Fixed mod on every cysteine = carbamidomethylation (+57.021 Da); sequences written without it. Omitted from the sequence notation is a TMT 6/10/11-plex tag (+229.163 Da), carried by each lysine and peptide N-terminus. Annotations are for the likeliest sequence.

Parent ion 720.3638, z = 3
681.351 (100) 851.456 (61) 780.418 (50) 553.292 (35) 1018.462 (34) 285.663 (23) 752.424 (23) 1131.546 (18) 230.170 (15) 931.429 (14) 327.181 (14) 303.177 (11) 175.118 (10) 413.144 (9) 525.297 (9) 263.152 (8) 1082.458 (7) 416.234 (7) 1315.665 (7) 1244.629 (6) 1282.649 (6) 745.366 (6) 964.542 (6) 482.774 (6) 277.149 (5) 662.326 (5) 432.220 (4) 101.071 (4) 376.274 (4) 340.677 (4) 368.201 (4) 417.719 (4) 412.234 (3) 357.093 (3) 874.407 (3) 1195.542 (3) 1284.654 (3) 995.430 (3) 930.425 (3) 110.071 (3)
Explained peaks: [(101.071, "imm. Q"), (110.071, "imm. H"), (175.118, "y1"), (230.170, "tag ion"), (277.149, "b3²⁺"), (303.177, "y2"), (416.234, "b2"), (417.719, "b6-NH3²⁺"), (432.220, "y3"), (482.774, "b7²⁺"), (525.297, "a3"), (553.292, "b3"), (662.326, "y5"), (681.351, "b4"), (745.366, "y6-CH4SO"), (752.424, "a5"), (780.418, "b5"), (851.456, "b6"), (874.407, "y7-CH4SO"), (931.429, "y8-CH4SO"), (964.542, "b7"), (995.430, "y8"), (1018.462, "y9-CH4SO"), (1082.458, "y9"), (1131.546, "y10-CH4SO"), (1195.542, "y10"), (1244.629, "y11-CH4SO"), (1315.665, "y12-CH4SO")]
ID: EGHQVALLSGEM(ox)MVEQR (0.95)
Elemental formula: C87[13C]4H152N25[15N]O30S2 | Precursor mass error: -0.8 ppm | Cleavages seen: 12 of 16 | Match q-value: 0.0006 | Residues the ladder does not order: E1-G2, G10-M12, M13-V14

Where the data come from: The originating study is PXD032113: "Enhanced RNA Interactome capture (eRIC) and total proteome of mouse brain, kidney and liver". The sample comes from Mus musculus. Protein digestion was performed with trypsin. The measurements were made on Orbitrap Fusion Lumos.